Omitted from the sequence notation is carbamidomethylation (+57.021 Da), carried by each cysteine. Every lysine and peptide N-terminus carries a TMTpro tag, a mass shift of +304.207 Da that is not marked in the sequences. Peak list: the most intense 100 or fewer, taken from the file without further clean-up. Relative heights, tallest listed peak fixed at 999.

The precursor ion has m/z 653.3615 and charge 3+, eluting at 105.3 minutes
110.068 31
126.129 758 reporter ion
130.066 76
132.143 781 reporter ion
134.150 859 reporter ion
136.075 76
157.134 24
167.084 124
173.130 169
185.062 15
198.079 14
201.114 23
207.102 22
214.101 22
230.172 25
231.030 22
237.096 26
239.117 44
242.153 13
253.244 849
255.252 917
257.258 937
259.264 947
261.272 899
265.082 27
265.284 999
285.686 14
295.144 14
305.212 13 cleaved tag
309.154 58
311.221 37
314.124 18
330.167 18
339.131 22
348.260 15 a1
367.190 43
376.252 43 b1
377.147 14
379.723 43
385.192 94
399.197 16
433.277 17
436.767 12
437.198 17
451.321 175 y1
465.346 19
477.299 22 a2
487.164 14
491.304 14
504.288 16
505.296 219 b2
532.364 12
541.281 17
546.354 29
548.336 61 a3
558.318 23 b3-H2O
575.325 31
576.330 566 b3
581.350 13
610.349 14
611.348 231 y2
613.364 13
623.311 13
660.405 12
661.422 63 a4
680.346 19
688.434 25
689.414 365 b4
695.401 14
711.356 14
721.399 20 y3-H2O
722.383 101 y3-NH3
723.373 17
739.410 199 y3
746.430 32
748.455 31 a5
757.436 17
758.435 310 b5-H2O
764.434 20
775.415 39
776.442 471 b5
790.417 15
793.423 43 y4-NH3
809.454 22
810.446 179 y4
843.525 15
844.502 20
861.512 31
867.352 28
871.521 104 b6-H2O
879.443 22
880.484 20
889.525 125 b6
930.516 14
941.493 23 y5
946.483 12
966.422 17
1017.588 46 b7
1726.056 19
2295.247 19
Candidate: AEAISLQMAQCK
Confidence in the match: very high
Modifications: only the fixed ones
Intensity explained: 44%

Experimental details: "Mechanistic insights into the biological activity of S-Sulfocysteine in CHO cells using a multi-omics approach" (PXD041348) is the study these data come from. The sample was prepared from Cricetulus griseus. Experimental condition: run type: fraction series; strain: CHO-K1 GS; material: cells; extract: tryptic peptides, high pH reversed-phase fraction; fraction: fraction 3. Proteins were proteolysed with trypsin. Acquisition instrument: timsTOF Pro.